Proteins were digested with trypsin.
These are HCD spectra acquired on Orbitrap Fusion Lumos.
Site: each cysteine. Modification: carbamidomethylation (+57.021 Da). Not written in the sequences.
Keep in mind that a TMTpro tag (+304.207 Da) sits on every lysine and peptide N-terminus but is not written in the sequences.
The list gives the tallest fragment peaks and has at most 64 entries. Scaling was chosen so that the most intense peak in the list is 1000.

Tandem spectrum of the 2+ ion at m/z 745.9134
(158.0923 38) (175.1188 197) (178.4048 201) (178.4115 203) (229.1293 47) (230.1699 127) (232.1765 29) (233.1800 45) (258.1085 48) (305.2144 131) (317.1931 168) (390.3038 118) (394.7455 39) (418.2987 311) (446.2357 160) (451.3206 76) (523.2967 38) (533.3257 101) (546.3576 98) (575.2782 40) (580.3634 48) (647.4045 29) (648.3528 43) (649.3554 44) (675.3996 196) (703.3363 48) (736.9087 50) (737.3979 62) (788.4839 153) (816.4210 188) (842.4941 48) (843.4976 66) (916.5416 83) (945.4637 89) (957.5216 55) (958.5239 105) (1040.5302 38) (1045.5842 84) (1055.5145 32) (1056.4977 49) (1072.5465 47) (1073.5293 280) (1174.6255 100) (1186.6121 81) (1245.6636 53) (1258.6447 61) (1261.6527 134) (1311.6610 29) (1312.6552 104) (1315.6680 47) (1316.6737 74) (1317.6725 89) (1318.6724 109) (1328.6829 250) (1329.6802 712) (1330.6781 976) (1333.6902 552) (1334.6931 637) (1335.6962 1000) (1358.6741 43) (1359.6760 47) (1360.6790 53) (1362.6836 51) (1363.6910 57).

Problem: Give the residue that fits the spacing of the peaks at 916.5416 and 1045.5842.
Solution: For a gap of 129.0426, the match is glutamate (E), with residue mass 129.0426.

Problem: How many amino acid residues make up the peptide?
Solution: 10 residues long.

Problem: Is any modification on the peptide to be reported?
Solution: None to report.

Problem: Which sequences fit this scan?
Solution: LQELQEEAAR - almost certain

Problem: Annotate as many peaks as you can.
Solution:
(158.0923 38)[y1-NH3] (175.1188 197)[y1] (178.4048 201)[?] (178.4115 203)[?] (229.1293 47)[y2-NH3] (230.1699 127)[?] (232.1765 29)[?] (233.1800 45)[?] (258.1085 48)[?] (305.2144 131)[intact tag] (317.1931 168)[y3] (390.3038 118)[a1] (394.7455 39)[?] (418.2987 311)[b1] (446.2357 160)[y4] (451.3206 76)[?] (523.2967 38)[?] (533.3257 101)[?] (546.3576 98)[b2] (575.2782 40)[y5] (580.3634 48)[?] (647.4045 29)[a3] (648.3528 43)[?] (649.3554 44)[?] (675.3996 196)[b3] (703.3363 48)[y6] (736.9087 50)[precursor-H2O 2+] (737.3979 62)[precursor-NH3 2+] (788.4839 153)[b4] (816.4210 188)[y7] (842.4941 48)[?] (843.4976 66)[?] (916.5416 83)[b5] (945.4637 89)[y8] (957.5216 55)[?] (958.5239 105)[?] (1040.5302 38)[?] (1045.5842 84)[b6] (1055.5145 32)[y9-H2O] (1056.4977 49)[y9-NH3] (1072.5465 47)[?] (1073.5293 280)[y9] (1174.6255 100)[b7] (1186.6121 81)[?] (1245.6636 53)[b8] (1258.6447 61)[?] (1261.6527 134)[?] (1311.6610 29)[?] (1312.6552 104)[?] (1315.6680 47)[?] (1316.6737 74)[?] (1317.6725 89)[?] (1318.6724 109)[?] (1328.6829 250)[?] (1329.6802 712)[?] (1330.6781 976)[?] (1333.6902 552)[?] (1334.6931 637)[?] (1335.6962 1000)[?] (1358.6741 43)[?] (1359.6760 47)[?] (1360.6790 53)[?] (1362.6836 51)[?] (1363.6910 57)[?].

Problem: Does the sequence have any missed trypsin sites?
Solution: Count: 0.

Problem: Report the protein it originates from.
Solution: GRIP and coiled-coil domain-containing protein 1 (GCC1, Q96CN9), residues 320 to 329.